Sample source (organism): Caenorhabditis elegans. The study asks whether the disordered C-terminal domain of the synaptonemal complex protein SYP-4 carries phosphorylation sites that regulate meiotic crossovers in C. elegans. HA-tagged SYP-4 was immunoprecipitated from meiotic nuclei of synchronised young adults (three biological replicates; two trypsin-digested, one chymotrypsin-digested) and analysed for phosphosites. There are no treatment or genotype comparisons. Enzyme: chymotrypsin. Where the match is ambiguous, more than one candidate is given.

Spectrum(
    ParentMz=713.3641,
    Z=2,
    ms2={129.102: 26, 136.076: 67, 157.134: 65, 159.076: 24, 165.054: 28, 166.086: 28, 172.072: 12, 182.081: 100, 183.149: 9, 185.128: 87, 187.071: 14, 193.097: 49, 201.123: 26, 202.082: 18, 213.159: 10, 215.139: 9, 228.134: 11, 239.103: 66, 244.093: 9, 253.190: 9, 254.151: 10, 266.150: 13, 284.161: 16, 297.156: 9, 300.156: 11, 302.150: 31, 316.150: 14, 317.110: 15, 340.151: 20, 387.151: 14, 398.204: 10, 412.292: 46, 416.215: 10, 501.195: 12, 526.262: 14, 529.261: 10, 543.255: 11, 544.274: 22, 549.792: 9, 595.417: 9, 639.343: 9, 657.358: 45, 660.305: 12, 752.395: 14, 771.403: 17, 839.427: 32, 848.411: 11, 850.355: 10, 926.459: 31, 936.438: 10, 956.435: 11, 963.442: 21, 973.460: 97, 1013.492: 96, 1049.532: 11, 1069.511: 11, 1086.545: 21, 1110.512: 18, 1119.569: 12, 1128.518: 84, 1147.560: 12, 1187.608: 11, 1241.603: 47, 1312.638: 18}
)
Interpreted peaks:
y9 1013.492
b2 185.128
y10 1128.518
a2 157.134
y11 1241.603
y7 839.427
y8 926.459
y1 166.086
y10-H2O 1110.512
y12 1312.638
int LDS 316.150
y6 752.395
a11 1119.569
b11 1147.560
int ALD 300.156
Call: IALDSSSTRESLF [very high]
Error: -0.8 ppm; Matched intensity: 35%; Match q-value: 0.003; Measured neutral mass: 1424.714 Da; Stretches of unproven order: T8-S11